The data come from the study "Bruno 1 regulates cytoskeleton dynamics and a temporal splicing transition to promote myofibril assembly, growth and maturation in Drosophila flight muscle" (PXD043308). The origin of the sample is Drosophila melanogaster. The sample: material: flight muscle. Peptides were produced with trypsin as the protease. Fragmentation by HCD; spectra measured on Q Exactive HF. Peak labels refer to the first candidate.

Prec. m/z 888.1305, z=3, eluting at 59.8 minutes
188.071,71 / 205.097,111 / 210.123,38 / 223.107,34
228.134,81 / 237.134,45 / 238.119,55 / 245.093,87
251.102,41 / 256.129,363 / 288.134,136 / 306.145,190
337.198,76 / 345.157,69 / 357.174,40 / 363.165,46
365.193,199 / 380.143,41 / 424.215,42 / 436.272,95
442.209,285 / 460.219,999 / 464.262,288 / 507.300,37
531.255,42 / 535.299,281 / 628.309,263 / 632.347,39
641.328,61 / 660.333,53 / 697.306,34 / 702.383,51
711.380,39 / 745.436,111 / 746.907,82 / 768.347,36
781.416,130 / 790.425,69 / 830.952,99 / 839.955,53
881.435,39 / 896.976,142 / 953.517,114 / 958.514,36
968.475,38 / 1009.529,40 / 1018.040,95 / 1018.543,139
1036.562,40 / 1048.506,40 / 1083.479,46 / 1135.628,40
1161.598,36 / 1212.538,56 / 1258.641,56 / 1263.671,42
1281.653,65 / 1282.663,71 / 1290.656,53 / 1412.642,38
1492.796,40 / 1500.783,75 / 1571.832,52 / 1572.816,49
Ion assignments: 205.097 (y_1), 306.145 (y_2), 363.165 (y_3), 460.219 (y_4), 531.255 (y_5), 628.309 (y_6), 228.134 (b_3), 365.193 (b_4), 464.262 (b_5), 535.299 (b_6), 632.347 (b_7), 745.436 (b_8), 1036.562 (b_11), 1135.628 (b_12), 711.380 (b_15^2+), 1492.796 (b_16), 746.907 (b_16^2+), 790.425 (b_17^2+), 839.955 (b_18^2+), 896.976 (b_19^2+), 953.517 (b_20^2+), 1018.040 (b_21^2+), 288.134 (y_2-H2O), 345.157 (y_3-H2O), 442.209 (y_4-H2O), 210.123 (b_3-H2O), 702.383 (b_15-H2O^2+), 781.416 (b_17-H2O^2+), 830.952 (b_18-H2O^2+), 1009.529 (b_21-NH3^2+), 337.198 (a_4), 507.300 (a_6), 237.134 (int(VH)), 238.119 (int(PGT-H2O)), 256.129 (int(PGT)), 357.174 (int(NLE)), 1018.543 (b_21^2+ 13C)
Ranking:
#1 GAVHVAPLPGHVQSAASVNLEPAPGTW: 99%
Chemical formula: C120H184N34O35; Error: +1.3 ppm; Cleavages seen: 20 of 26; Measured neutral mass: 2661.370 Da; Stretches of unproven order: G1-V3, P9-H11, Q13-A15